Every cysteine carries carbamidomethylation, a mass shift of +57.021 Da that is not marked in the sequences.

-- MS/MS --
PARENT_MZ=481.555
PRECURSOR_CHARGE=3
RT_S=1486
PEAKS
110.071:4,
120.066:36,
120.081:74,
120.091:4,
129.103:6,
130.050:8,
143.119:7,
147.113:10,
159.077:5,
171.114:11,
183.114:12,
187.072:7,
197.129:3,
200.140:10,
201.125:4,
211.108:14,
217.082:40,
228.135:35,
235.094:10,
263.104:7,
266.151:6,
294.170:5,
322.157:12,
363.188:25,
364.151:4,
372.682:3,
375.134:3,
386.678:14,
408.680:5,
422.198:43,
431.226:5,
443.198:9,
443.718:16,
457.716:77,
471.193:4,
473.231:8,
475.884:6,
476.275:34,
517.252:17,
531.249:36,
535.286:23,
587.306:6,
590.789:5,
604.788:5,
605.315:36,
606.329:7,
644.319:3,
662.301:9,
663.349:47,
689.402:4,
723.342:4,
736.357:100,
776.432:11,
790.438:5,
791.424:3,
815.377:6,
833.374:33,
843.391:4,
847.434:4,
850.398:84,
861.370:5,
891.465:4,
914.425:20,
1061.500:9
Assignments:
120.07  y1 +T
235.09  y2 +D
294.17  b2 +HR
431.23  b3 +H
322.16  b5 2+ +PD
386.68  b6 2+ +E
843.39  b7 +A
422.20  b7 2+
914.43  b8 +A
457.72  b8 2+
1061.50  b9 +F
531.25  b9 2+
604.79  b10 2+ +F
662.30  b11 2+ +D
217.08  y2-H2O
364.15  y3-H2O
475.88  p-NH3 3+
110.07  imm. H
120.08  imm. F
Peptide candidates:
#1 HRHPDEAAFFDT [high, 99%]
Calculated monoisotopic mass: 1441.6375 Da; Matched intensity: 38%; From protein: Fibrinogen alpha chain (FGA, P02671); Residues: 511-522; Taxon: Homo sapiens; Observed mass: 1441.643 Da; Peptide ends: one end was not made by the enzyme

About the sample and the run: Sample: Homo sapiens. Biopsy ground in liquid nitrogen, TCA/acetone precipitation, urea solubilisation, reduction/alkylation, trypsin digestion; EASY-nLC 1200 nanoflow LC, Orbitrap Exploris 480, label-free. The sample: material: colon biopsy tissue; clinical group: severe ulcerative colitis; treatment: none (no infliximab history). Proteins were cut into peptides with trypsin. For these measurements the instrument was Orbitrap Exploris 480 and fragmentation was done by HCD.